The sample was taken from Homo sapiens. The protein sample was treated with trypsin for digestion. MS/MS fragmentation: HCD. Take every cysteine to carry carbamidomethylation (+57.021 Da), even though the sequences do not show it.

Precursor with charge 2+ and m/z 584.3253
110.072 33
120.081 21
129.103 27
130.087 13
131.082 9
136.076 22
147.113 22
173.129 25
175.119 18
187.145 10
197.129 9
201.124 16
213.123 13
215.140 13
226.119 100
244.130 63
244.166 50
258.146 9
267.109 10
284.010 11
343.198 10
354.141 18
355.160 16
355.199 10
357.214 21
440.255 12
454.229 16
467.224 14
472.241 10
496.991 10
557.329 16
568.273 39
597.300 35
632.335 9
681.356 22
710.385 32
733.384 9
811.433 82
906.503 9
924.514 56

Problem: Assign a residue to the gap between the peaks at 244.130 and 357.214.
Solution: The difference is 113.084, which corresponds to leucine or isoleucine (L/I), residue mass 113.084.

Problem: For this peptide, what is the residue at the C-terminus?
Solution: K, that is, lysine.

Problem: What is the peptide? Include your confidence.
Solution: (carb)-SILTLSHEPK (secure, 99%)

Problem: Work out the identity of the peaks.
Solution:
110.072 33 imm(H)
120.081 21 ?
129.103 27 y1-H2O
130.087 13 y1-NH3
131.082 9 ?
136.076 22 ?
147.113 22 y1
173.129 25 int LS-CO
175.119 18 ?
187.145 10 int LT-CO
197.129 9 int LT-H2O
201.124 16 int LS
213.123 13 ?
215.140 13 int LT
226.119 100 b2-H2O
244.130 63 b2
244.166 50 y2
258.146 9 ?
267.109 10 int HE
284.010 11 ?
343.198 10 ?
354.141 18 int SHE
355.160 16 ?
355.199 10 y3-H2O
357.214 21 b3
440.255 12 b4-H2O
454.229 16 ?
467.224 14 int LSHE
472.241 10 ?
496.991 10 ?
557.329 16 ?
568.273 39 ?
597.300 35 y5
632.335 9 ?
681.356 22 ?
710.385 32 y6
733.384 9 ?
811.433 82 y7
906.503 9 y8-H2O
924.514 56 y8

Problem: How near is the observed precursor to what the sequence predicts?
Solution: Calculation gives m/z 584.3220, hence an error of +5.6 ppm.

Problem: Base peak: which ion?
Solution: The ion b2-H2O gives the peak at m/z 226.119; it corresponds to the first 2 residues (SI), charge 1+ after loss of water.

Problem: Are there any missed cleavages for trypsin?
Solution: Zero.

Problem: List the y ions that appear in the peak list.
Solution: y1, y2, y5, y6, y7 and y8.